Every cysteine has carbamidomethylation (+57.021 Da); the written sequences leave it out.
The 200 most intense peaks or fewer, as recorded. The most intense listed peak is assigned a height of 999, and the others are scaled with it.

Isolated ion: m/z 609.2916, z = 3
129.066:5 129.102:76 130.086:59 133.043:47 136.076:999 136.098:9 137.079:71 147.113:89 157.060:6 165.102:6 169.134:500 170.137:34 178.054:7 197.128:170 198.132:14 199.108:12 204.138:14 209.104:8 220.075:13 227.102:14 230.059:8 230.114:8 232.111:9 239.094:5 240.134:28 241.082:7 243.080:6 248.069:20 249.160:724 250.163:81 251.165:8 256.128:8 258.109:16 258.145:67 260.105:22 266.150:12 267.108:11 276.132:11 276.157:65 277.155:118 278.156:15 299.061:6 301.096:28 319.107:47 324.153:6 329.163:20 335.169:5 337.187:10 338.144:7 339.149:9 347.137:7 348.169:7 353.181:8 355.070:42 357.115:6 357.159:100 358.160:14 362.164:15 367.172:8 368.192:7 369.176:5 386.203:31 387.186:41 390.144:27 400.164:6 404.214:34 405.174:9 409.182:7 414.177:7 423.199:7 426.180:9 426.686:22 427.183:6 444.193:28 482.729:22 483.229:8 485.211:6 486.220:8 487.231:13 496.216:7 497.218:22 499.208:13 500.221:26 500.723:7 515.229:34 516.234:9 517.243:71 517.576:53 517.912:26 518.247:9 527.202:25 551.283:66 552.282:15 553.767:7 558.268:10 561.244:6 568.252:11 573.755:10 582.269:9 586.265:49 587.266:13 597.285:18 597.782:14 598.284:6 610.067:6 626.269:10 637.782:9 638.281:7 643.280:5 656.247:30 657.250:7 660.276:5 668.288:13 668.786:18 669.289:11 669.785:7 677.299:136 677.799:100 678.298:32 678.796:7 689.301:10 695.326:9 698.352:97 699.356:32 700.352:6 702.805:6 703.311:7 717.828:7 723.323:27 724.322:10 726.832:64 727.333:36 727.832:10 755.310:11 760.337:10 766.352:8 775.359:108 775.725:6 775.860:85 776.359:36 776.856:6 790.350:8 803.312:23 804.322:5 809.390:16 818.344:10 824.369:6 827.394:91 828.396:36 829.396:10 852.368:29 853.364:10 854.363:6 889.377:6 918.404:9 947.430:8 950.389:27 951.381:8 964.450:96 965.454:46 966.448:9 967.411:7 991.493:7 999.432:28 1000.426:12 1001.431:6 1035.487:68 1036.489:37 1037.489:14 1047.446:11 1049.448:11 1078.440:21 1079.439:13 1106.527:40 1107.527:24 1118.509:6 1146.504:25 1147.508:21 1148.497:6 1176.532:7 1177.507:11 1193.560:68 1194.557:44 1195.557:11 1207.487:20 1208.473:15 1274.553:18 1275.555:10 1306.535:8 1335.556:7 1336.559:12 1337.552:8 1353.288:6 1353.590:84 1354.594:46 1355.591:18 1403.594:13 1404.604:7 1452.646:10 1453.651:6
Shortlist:
#1 YLPVCSAAHEFFQEK (99%)
Mods: only the fixed ones
Chemical formula: C84H120N20O24S
Calculated mass: 1824.8505 Da
Explained intensity: 83%
Bonds covered: 13 of 14
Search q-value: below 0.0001
From protein: Uncharacterized protein (LtaPh_2209500, A0A640KGX4)
Species: Leishmania tarentolae
Neutral mass: 1824.853 Da
Order not fixed by the main ion series: Y1-L2
Assignments:
| m/z | ion |
|---|---|
| 136.08 | Y immonium |
| 249.16 | a2 |
| 169.13 | internal-PV-CO |
| 197.13 | internal-PV |
| 677.30 | y11 2+ |
| 277.16 | b2 |
| 775.36 | y13 2+ |
| 677.80 | y11 2+ M+1 |
| 357.16 | internal-PVC |
| 698.35 | y5 |
| 964.45 | y7 |
| 827.39 | y6 |
| 147.11 | y1 |
| 775.86 | y13 2+ M+1 |
| 1353.59 | y11 |
| 250.16 | a2 M+1 |
| 129.10 | y1-H2O |
| 137.08 | Y immonium M+1 |
| 517.24 | y13 3+ |
| 1035.49 | y8 |
| 1193.56 | y10 |
| 258.15 | y2-H2O |
| 551.28 | y4 |
| 276.16 | y2 |
| 726.83 | y12 2+ |
| 130.09 | y1-NH3 |
| 517.58 | y13 3+ M+1 |
| 586.27 | internal-PVCSAA |
| 319.11 | internal-CSA |
| 133.04 | C(cam) immonium |
| 965.45 | y7 M+1 |
| 1354.59 | y11 M+1 |
| 1194.56 | y10 M+1 |
| 387.19 | y3-NH3 |
| 1106.53 | y9 |
| 1036.49 | y8 M+1 |
| 776.36 | y13 2+ M+2 |
| 828.40 | y6 M+1 |
| 727.33 | y12 2+ M+1 |
| 404.21 | y3 |
| 170.14 | internal-PV-CO M+1 |
| 515.23 | internal-PVCSA |
| 678.30 | y11 2+ M+2 |
| 699.36 | y5 M+1 |
| 386.20 | y3-H2O |
| 444.19 | internal-PVCS |
| 301.10 | internal-CSA-H2O |
| 390.14 | internal-CSAA |
| 517.91 | y13 3+ M+2 |
| 1107.53 | y9 M+1 |
| 260.11 | internal-VC |
| 482.73 | y7 2+ |
| 248.07 | internal-CS |
| 597.29 | y10 2+ |
| 1355.59 | y11 M+2 |
| 668.79 | y11-NH3 2+ |
| 258.11 | internal-QE |
| 809.39 | y6-H2O |
| 278.16 | b2 M+1 |
| 552.28 | y4 M+1 |
| 198.13 | internal-PV M+1 |
| 358.16 | internal-PVC M+1 |
| 597.78 | y10 2+ M+1 |
| 1037.49 | y8 M+2 |
| 668.29 | y11-H2O 2+ |
| 587.27 | internal-PVCSAA M+1 |
| 220.08 | internal-CS-CO |
| 1336.56 | y11-NH3 |
| 276.13 | internal-FQ |
| 669.29 | y11-NH3 2+ M+1 |
| 1195.56 | y10 M+2 |
| 267.11 | internal-HE |
| 1452.65 | y12 |
| 727.83 | y12 2+ M+2 |
| 829.40 | y6 M+2 |
| 516.23 | internal-PVCSA M+1 |
| 518.25 | y13 3+ M+3 |
| 405.17 | internal-FQE |
| 232.11 | internal-VC-CO |
| 209.10 | internal-AH |
| 1337.55 | y11-NH3 M+1 |
| 230.06 | internal-CS-H2O |
| 251.17 | a2 M+2 |
| 367.17 | internal-SAAH |
| 947.43 | y7-NH3 |
| 483.23 | y7 2+ M+1 |
| 230.11 | internal-SAA |
| 766.35 | y13-H2O 2+ |
| 409.18 | internal-AAHE |
| 414.18 | internal-HEF |
| 347.14 | internal-VCS |
| 669.79 | y11-NH3 2+ M+2 |
| 553.77 | y9 2+ |
| 338.14 | internal-AHE |
| 1176.53 | y10-NH3 |
| 678.80 | y11 2+ M+3 |
| 717.83 | y12-H2O 2+ |
| 598.28 | y10 2+ M+2 |
| 1453.65 | y12 M+1 |
| 561.24 | internal-HEFF |
| 776.86 | y13 2+ M+3 |
| 485.21 | internal-AHEF |

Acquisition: Organisms in this study: Leishmania tarentolae and Trypanosoma cruzi cruzi. The proteins had been digested by trypsin. Which instrument and fragmentation? Q Exactive and HCD.